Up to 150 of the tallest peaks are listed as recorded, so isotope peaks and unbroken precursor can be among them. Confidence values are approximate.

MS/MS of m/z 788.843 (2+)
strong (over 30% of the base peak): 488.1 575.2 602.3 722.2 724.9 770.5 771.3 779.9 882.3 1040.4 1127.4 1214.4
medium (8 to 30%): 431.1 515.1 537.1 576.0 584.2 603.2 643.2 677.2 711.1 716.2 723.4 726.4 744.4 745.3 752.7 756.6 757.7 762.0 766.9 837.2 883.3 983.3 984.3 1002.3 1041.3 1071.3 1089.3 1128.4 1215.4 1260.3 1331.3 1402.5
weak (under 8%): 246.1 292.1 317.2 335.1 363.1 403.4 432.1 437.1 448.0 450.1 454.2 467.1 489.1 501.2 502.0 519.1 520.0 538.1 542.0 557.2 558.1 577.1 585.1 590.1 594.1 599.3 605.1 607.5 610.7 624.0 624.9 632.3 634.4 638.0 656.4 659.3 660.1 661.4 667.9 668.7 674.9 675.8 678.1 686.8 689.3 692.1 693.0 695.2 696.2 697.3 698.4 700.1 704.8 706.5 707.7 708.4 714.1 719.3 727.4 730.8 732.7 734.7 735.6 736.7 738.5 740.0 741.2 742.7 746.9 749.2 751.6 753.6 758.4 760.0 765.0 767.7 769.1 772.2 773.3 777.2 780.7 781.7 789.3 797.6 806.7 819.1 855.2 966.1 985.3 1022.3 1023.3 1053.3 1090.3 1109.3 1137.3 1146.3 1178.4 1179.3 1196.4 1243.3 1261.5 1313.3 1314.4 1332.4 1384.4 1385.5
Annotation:
y2: 246.1
b3: 292.1
y3: 317.2
a4: 335.1
b4: 363.1
y4: 431.1
b5: 450.1
y5: 488.1
y5 iso1: 489.1
b6-H2O: 519.1
b6-H2O iso1: 520.0
b6: 537.1
b6 iso1: 538.1
y6-H2O: 557.2
y6: 575.2
y6 iso1: 576.0
b7: 594.1
y13 2+: 643.2
b8-H2O: 677.2
b8-H2O iso1: 678.1
b8: 695.2
y7: 722.2
y14 2+: 724.9
precursor-H2O 2+: 779.9
b9-H2O: 837.2
b9: 855.2
y8: 882.3
y8 iso1: 883.3
y9: 983.3
b10: 1002.3
y10-H2O: 1022.3
y10: 1040.4
y10 iso1: 1041.3
b11-H2O: 1071.3
b11: 1089.3
b11 iso1: 1090.3
y11-H2O: 1109.3
y11: 1127.4
y11 iso1: 1128.4
b12: 1146.3
y12-H2O: 1196.4
y12: 1214.4
y12 iso1: 1215.4
b13-NH3: 1243.3
b13: 1260.3
b13 iso1: 1261.5
b14: 1331.3
b14 iso1: 1332.4
b15: 1402.5
ID: GAYASSGTC(+57.02)FSGNAAR 0.99
Theoretical neutral mass: 1575.6736 Da; Matched intensity: 49%; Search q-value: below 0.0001; Protein match: Probable hypoxanthine oxidase XdhD (xdhD, Q8XD64); Neutral mass: 1575.671 Da; Residues whose order the peaks leave open: G1-A2

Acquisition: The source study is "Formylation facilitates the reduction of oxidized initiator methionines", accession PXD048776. organism=Escherichia coli. Sample details: method: C18 nanoLC, Orbitrap Fusion Lumos, positive mode, DDA CID. The protein sample was treated with trypsin for digestion. Fragmentation type: CID. Low-resolution MS/MS; allow 0.5 m/z on fragment masses.